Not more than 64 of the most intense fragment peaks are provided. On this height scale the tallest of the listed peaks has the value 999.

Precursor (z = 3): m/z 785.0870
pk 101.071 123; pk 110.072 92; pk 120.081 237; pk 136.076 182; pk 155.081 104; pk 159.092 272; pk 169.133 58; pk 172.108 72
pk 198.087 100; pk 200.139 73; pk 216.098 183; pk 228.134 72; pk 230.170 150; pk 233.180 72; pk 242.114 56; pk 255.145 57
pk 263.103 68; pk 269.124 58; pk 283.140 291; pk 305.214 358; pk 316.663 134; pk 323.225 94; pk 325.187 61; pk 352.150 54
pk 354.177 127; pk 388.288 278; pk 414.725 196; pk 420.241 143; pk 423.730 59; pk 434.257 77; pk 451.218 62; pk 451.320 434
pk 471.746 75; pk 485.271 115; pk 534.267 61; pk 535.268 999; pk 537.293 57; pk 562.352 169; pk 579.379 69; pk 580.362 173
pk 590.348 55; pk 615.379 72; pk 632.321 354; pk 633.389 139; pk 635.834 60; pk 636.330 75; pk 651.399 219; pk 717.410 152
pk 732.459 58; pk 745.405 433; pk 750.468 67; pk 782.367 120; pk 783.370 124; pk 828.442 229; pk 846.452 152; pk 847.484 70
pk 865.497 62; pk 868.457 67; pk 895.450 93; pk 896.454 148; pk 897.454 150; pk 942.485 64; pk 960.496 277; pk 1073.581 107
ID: not identified

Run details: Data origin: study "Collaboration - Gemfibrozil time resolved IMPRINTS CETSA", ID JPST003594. Source species: Homo sapiens. Conditions of this sample: strain: PC3; fraction: 8. Digest: trypsin. Fragmentation was carried out by HCD, with Q Exactive as the instrument.